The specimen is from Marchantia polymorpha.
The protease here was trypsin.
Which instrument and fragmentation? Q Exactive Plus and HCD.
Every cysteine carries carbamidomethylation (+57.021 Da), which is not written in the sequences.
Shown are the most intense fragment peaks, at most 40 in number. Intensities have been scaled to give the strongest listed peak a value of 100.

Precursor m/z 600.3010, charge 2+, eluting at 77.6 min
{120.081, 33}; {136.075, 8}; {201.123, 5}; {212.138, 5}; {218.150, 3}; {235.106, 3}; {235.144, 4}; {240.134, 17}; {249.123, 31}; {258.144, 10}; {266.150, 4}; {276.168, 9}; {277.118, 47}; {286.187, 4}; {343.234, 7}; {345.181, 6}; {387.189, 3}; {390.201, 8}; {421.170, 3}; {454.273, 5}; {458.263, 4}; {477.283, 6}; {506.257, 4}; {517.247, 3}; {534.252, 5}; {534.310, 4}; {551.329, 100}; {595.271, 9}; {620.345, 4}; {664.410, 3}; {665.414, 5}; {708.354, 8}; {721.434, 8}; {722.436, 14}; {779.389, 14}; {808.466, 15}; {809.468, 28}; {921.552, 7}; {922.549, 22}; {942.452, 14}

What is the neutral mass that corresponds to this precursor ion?
It is 1198.587 Da, since (m/z − 1.00728) × 2 gives that value.

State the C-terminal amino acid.
Lysine, written K.

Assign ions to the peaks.
218.150 [y2+ +AK], 595.271 [y5+ +FDD], 708.354 [y6+ +I], 779.389 [y7+ +A], 390.201 [y7++], 942.452 [y8+ +Y], 258.144 [b3+ +ASV], 201.123 [y2-NH3+], 240.134 [b3-H2O+], 120.081 [F immonium], 136.075 [Y immonium]

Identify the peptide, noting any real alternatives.
ASVYAIFDDAK
Confidence: 99%